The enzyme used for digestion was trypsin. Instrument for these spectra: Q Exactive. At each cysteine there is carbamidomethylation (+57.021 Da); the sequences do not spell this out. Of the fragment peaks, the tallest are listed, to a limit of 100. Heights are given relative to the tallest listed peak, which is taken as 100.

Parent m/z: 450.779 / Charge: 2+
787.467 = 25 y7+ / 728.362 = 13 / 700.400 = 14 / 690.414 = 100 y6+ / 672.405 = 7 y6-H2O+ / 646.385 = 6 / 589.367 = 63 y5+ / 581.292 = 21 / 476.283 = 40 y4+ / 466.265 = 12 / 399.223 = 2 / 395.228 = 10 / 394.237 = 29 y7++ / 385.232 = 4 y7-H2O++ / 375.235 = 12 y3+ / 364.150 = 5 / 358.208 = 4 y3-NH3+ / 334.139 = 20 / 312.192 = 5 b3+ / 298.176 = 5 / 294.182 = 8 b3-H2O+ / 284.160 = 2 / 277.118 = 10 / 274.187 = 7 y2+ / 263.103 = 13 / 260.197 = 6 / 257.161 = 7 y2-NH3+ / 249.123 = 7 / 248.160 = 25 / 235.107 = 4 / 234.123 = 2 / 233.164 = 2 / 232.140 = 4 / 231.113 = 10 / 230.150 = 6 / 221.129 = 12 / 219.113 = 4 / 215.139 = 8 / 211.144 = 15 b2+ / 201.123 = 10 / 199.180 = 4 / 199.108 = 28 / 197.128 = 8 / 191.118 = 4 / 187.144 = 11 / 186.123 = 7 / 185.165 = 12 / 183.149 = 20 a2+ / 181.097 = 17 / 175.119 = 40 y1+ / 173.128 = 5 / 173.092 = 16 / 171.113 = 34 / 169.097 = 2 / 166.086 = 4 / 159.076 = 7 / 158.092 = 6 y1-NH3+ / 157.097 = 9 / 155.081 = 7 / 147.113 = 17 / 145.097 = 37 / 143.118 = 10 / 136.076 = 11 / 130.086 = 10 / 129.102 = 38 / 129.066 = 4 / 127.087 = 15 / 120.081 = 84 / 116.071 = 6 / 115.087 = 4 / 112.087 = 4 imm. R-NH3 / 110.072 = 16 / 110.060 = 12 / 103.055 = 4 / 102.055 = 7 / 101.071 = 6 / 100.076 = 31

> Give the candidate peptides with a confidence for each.
  LPTLTTVR [0.99]

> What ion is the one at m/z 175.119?
The ion at m/z 175.119 is y1+, corresponding to the last residue (R), charge 1+.